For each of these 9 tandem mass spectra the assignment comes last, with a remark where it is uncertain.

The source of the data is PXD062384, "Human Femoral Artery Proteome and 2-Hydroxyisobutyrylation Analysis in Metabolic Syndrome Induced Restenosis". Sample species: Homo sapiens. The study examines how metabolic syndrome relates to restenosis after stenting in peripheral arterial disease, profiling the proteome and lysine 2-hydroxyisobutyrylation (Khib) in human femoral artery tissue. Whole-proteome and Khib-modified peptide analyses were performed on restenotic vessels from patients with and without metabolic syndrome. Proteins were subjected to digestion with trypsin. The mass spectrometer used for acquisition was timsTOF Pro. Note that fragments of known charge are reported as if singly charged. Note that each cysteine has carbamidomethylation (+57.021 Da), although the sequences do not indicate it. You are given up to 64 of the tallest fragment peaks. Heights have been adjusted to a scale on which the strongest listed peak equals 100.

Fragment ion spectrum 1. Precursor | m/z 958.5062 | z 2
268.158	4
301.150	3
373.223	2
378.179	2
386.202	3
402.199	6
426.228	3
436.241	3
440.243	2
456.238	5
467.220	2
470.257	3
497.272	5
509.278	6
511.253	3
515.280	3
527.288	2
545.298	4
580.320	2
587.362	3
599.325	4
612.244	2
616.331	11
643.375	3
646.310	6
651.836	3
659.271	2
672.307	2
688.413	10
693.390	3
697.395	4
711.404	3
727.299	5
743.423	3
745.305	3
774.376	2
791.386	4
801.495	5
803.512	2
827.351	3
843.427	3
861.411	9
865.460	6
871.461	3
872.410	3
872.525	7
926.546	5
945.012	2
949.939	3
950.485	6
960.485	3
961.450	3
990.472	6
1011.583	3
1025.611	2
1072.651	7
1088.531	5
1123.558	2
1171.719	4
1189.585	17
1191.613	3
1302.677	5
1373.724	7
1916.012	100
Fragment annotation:
m/z 587.36: y5
m/z 688.41: y6
m/z 727.30: b7-18
m/z 743.42: y14(2+)
m/z 745.31: b7
m/z 801.50: y7
m/z 827.35: b8-17
m/z 865.46: y16(2+)
m/z 872.53: y8
m/z 1072.65: y10
m/z 1171.72: y11
m/z 1916.01: prec
Possible sequences:
  SVEDAQDVSLALTQRGVK, probability 90%
Explained intensity: 43%; From protein: Collagen alpha-3(VI) chain (COL6A3, P12111); Species: Homo sapiens; Precursor neutral mass: 1914.998 Da

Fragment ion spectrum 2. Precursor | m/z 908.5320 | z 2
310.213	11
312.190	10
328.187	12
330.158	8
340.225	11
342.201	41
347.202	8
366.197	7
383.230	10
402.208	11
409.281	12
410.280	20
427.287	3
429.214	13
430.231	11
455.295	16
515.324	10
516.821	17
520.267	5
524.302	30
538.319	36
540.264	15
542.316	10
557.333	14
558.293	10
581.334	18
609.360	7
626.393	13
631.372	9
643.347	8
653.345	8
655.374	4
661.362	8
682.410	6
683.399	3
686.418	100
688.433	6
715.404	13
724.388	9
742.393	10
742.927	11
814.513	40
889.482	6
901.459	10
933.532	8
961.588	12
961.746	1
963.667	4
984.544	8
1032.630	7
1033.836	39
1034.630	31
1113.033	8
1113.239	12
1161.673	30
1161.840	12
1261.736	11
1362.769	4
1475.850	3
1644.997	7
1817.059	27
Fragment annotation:
m/z 342.20: b3
m/z 455.30: b4
m/z 516.82: y9(2+)
m/z 538.32: b5-18
m/z 581.33: y10(2+)
m/z 686.42: y6
m/z 814.51: y7
m/z 961.59: y8
m/z 984.54: b9-18
m/z 1032.63: y9
m/z 1161.67: y10
Possible sequences:
  LDLITVEAFKPILSTR, probability 90%
Explained intensity: 38%; From protein: Proteasome assembly chaperone 1 (PSMG1, O95456); Species: Homo sapiens; Precursor neutral mass: 1815.049 Da

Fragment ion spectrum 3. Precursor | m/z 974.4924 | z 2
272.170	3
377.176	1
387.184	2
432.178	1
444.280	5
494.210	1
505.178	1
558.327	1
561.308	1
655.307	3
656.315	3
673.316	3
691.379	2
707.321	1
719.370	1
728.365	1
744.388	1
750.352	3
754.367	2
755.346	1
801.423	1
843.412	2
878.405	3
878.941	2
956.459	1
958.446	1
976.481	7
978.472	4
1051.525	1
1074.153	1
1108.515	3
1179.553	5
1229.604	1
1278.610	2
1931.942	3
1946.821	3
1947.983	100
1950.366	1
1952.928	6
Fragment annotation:
m/z 444.28: y4
m/z 558.33: y5
m/z 691.38: a7
m/z 719.37: b7
m/z 801.42: y7
m/z 1229.60: y10
m/z 1947.98: prec
Possible sequences:
  KGFSEGLWEIENNPTVK, probability 90%
Explained intensity: 60%; From protein: Hepatoma-derived growth factor (HDGF, P51858); Species: Homo sapiens; Precursor neutral mass: 1946.970 Da

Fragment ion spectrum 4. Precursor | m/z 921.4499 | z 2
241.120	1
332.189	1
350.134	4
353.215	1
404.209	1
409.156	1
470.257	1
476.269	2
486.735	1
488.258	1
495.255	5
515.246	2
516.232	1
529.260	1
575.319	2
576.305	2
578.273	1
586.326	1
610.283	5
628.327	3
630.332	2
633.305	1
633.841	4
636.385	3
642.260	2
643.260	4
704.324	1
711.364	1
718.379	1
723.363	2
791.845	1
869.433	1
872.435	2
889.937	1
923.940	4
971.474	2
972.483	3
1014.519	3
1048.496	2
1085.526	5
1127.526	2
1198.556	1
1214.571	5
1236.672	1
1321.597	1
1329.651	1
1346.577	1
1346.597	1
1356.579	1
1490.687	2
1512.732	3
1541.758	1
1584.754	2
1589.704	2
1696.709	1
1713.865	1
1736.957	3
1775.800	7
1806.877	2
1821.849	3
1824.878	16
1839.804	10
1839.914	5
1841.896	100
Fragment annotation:
m/z 241.12: b2-17
m/z 332.19: y3
m/z 486.74: b8(2+)
m/z 495.26: y4
m/z 515.25: b4
m/z 610.28: y5
m/z 628.33: b5
m/z 723.36: y6
m/z 971.47: y8
m/z 972.48: y8+i
m/z 1085.53: y9
m/z 1214.57: y10
m/z 1584.75: y13
m/z 1841.90: prec
Possible sequences:
  EKEQLENTFLDYANK, probability 90%
Explained intensity: 54%; From protein: Calcium homeostasis modulator protein 5 (CALHM5, Q8N5C1); Species: Homo sapiens; Precursor neutral mass: 1840.885 Da

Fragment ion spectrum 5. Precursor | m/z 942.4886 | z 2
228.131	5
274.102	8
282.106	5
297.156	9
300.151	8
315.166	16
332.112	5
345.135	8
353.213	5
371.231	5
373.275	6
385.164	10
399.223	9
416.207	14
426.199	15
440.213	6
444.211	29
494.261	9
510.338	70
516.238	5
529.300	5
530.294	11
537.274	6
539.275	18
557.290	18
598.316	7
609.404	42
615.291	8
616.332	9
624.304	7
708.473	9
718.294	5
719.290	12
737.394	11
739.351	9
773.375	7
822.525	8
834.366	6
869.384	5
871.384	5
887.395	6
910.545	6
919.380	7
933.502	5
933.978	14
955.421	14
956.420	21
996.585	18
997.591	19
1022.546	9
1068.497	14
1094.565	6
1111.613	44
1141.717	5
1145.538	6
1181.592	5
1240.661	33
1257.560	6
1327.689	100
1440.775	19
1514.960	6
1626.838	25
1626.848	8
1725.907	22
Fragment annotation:
m/z 297.16: b4-18
m/z 315.17: b4
m/z 332.11: int(SED)
m/z 373.28: y3
m/z 399.22: int(VGEL)
m/z 426.20: b5-18
m/z 444.21: b5
m/z 510.34: y4
m/z 529.30: a6
m/z 539.28: b6-18
m/z 557.29: b6
m/z 609.40: y5
m/z 708.47: y6
m/z 773.38: b8
m/z 822.53: y7
m/z 933.50: prec-18(2+)
m/z 933.98: prec-17(2+)
m/z 996.59: y9
m/z 997.59: y9+i
m/z 1094.57: y10-17
m/z 1111.61: y10
m/z 1240.66: y11
m/z 1257.56: b13-18
m/z 1327.69: y12
m/z 1440.78: y13
m/z 1626.84: y15
m/z 1725.91: y16
Possible sequences:
  SAVGELSEDSSNVVHLIK, probability 99%
Explained intensity: 66%; From protein: Integrin beta-2 (ITGB2, P05107); Species: Homo sapiens; Precursor neutral mass: 1882.963 Da

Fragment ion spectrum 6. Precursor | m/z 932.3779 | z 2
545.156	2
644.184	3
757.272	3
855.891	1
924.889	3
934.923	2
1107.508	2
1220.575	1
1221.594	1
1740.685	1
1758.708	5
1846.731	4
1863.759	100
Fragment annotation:
m/z 644.18: b5
m/z 757.27: b6
m/z 1220.58: y11
m/z 1863.76: prec
Possible sequences:
  CDCHALGSTNGQCDIR, probability 60%
Precursor neutral mass: 1862.741 Da

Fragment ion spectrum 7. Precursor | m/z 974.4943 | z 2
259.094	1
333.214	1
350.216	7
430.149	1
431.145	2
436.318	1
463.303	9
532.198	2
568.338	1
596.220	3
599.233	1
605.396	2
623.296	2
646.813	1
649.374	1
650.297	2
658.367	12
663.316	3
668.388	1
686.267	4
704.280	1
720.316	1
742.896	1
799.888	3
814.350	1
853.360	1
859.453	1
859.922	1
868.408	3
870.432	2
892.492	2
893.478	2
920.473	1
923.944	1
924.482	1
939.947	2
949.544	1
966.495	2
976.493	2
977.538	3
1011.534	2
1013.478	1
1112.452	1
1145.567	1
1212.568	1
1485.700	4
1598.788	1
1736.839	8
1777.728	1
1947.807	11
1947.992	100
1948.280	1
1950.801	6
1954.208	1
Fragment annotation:
m/z 350.22: b3
m/z 463.30: b4
m/z 649.37: b5
m/z 650.30: y11(2+)
m/z 658.37: y5
m/z 799.89: y13(2+)
m/z 859.92: y14-17(2+)
m/z 868.41: y14(2+)
m/z 920.47: b8-18
m/z 1212.57: y10
m/z 1485.70: y12
m/z 1598.79: y13
Possible sequences:
  LVHLWSSDSHQPLWSR, probability 90%
Explained intensity: 20%; From protein: Echinoderm microtubule-associated protein-like 2 (EML2, O95834); Species: Homo sapiens; Precursor neutral mass: 1946.974 Da

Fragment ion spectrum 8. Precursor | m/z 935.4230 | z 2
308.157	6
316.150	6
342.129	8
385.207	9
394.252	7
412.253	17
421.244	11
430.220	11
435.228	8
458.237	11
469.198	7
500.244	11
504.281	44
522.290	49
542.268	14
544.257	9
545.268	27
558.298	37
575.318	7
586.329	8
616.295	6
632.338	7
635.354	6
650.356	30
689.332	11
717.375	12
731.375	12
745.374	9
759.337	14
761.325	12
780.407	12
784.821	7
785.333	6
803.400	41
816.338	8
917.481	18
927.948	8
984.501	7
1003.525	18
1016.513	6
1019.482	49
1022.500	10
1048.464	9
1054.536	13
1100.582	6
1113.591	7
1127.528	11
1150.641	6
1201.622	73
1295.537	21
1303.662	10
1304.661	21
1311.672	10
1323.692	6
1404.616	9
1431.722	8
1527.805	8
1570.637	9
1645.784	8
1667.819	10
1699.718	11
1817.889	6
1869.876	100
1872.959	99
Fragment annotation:
m/z 394.25: b4-18
m/z 412.25: b4
m/z 542.27: y4
m/z 558.30: b5-17
m/z 575.32: b5
m/z 689.33: y5
m/z 784.82: y12-18(2+)
m/z 1048.46: y8
m/z 1295.54: y10
m/z 1699.72: y13
Possible sequences:
  AVIQYSCEETFYTMK, probability 90%
Explained intensity: 13%; From protein: Mannan-binding lectin serine protease 2 (MASP2, O00187); Species: Homo sapiens; Precursor neutral mass: 1868.831 Da

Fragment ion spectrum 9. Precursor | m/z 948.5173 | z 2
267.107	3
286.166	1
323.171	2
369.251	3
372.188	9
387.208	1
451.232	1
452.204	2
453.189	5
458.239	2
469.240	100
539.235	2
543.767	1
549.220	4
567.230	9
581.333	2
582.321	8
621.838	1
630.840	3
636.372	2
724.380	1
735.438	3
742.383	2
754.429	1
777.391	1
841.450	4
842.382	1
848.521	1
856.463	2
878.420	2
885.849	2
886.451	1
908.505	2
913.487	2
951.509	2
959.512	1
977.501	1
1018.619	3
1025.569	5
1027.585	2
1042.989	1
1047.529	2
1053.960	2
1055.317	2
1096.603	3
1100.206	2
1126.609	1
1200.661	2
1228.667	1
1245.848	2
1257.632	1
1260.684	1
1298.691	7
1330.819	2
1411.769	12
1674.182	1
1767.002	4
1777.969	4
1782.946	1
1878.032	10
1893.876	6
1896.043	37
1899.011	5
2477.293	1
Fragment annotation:
m/z 267.11: b2
m/z 453.19: b3
m/z 539.24: a4
m/z 549.22: b4-18
m/z 567.23: b4
m/z 621.84: b11-18(2+)
m/z 630.84: b11(2+)
m/z 636.37: y5
m/z 735.44: y6
m/z 848.52: y7
m/z 878.42: b7
m/z 977.50: b8
m/z 1018.62: y9
m/z 1260.68: b11
m/z 1767.00: y15
m/z 1896.04: prec
Possible sequences:
  EHWNPTIVALVYNVLK, probability 90%
Explained intensity: 26%; From protein: Serine/threonine-protein phosphatase 2A 56 kDa regulatory subunit alpha isoform (PPP2R5A, Q15172); Species: Homo sapiens; Precursor neutral mass: 1895.020 Da